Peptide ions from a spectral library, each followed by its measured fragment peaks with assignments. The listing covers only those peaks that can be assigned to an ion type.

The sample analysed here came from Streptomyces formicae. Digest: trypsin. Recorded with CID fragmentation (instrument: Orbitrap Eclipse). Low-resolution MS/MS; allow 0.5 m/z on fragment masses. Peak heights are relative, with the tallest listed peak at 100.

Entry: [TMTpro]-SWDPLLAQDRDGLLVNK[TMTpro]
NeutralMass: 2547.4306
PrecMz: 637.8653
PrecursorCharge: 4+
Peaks
<283.2, 7> y2^2+
<332.7, 13> y3^2+
<451.4, 34> y1
<547.4, 6> y2-H2O
<548.4, 9> y2-NH3
<549.3, 4> y2-NH3 isotope
<565.4, 100> y2
<566.4, 21> y2 isotope
<610.3, 12> y8^2+
<664.4, 14> y3
<693.3, 4> b3
<731.9, 9> y10^2+
<766.9, 10> y11^2+
<829.9, 13> b12^2+
<886.9, 67> b13^2+
<903.5, 5> b5
<943.5, 94> b14^2+
<993.0, 15> b15^2+
Confidence in the match: almost certain